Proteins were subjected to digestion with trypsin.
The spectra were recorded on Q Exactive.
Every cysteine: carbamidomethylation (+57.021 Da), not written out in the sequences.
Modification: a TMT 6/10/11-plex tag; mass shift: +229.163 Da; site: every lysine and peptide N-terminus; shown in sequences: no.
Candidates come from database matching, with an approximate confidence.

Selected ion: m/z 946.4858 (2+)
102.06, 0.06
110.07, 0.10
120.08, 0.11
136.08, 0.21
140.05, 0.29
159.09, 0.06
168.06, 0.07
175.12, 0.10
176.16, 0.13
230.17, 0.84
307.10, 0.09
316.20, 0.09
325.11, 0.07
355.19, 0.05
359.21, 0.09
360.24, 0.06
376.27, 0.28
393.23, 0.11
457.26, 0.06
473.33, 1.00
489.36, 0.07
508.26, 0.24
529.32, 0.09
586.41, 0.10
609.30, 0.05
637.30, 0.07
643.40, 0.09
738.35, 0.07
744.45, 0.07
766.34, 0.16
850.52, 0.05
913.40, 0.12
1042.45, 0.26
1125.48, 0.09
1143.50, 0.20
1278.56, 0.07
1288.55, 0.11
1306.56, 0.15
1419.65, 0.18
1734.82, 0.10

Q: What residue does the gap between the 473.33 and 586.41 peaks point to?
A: With a residue mass of 113.08, leucine or isoleucine (L/I) matches the gap of 113.08.

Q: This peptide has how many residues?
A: 11 amino acid residues.

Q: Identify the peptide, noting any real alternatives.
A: YDEEFETYLPK
Confidence: firm

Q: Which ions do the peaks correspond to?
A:
| m/z | ion |
|---|---|
| 102.06 | imm. E |
| 120.08 | imm. F |
| 136.08 | imm. Y |
| 230.17 | cleaved tag |
| 376.27 | y1 |
| 393.23 | b1 |
| 473.33 | y2 |
| 508.26 | b2 |
| 586.41 | y3 |
| 609.30 | a3 |
| 637.30 | b3 |
| 738.35 | a4 |
| 766.34 | b4 |
| 850.52 | y5 |
| 913.40 | b5 |
| 1042.45 | b6 |
| 1125.48 | b7-H2O |
| 1143.50 | b7 |
| 1288.55 | b8-H2O |
| 1306.56 | b8 |
| 1419.65 | b9 |

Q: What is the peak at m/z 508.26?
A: m/z 508.26 = b2; the first 2 residues (YD), charge 1+.